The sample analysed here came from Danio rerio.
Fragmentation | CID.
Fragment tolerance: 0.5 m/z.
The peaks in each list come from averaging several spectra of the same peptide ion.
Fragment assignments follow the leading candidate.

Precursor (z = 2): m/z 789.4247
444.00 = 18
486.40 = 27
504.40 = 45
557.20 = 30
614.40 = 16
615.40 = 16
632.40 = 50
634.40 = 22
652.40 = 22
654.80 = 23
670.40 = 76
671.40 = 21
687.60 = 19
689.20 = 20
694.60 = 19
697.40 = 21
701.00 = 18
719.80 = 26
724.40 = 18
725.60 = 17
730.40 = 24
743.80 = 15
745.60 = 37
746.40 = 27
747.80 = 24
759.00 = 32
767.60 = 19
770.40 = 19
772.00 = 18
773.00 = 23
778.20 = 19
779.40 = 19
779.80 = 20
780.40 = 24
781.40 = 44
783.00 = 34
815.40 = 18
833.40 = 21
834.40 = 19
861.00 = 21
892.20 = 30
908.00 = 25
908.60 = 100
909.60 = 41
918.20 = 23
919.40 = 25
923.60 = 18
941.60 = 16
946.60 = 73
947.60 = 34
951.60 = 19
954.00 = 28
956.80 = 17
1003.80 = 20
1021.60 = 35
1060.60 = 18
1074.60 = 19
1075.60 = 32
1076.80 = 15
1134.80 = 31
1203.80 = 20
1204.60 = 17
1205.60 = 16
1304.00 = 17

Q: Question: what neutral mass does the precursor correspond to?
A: Multiplying (m/z − 1.00728) by 2 gives a neutral mass of 1576.835 Da.

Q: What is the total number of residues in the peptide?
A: It has 14 residues.

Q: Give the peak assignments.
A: y4 (504.40) | y5 +Q (632.40) | y6 +L (745.60) | y7 +Y (908.60) | y8 +L (1021.60) | y9 +L (1134.80) | b6 (557.20) | b7 +L (670.40) | b8 +Y (833.40) | b9 +L (946.60) | b10 +Q (1074.60) | b11 +E (1203.80) | y4-H2O (486.40) | y5-H2O (614.40) | b7-H2O (652.40) | b8-H2O (815.40) | p-H2O^2 (780.40) | p-NH3^2 (781.40) | b7 isotope (671.40) | y7 isotope (909.60) | b9 isotope (947.60)

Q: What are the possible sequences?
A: SGDIALLYLQEVEK
Match confidence: confident

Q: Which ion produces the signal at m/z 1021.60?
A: Assignment for m/z 1021.60: y8, i.e. the last 8 residues (LYLQEVEK), charge 1+.

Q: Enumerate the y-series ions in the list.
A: y4, y5, y6, y7, y8 and y9.